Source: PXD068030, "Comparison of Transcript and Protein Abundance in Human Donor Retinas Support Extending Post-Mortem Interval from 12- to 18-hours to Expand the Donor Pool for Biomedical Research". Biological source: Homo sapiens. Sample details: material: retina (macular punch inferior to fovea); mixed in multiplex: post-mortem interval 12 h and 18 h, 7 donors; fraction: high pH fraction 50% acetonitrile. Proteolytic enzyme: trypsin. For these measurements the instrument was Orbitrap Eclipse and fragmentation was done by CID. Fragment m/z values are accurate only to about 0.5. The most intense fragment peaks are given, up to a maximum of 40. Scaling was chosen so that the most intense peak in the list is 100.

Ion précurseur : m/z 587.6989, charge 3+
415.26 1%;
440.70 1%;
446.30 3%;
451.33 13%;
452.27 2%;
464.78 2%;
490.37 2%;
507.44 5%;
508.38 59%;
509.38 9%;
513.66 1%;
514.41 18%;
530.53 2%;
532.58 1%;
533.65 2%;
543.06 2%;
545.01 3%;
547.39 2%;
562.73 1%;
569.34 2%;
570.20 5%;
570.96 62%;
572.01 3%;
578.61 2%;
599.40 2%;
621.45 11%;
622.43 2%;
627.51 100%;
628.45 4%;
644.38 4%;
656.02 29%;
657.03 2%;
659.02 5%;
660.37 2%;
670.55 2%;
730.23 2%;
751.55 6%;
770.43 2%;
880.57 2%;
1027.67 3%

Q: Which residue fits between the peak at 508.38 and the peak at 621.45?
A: Between the peaks lies a gap of 113.07, matching leucine or isoleucine (L/I), for which the residue mass is 113.08.

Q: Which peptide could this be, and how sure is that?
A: {"(tmtpro)-VTDFLFLLGK(tmtpro)": "99%"}

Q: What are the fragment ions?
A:
451.33,y1 +K(tmtpro)
508.38,y2 +G
621.45,y3 +L
880.57,b5
1027.67,b6 +F
514.41,b6²⁺
570.96,b7²⁺ +L
627.51,b8²⁺ +L
656.02,b9²⁺ +G
452.27,y1 13C
509.38,y2 13C
622.43,y3 13C

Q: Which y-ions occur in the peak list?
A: y1, y2 and y3.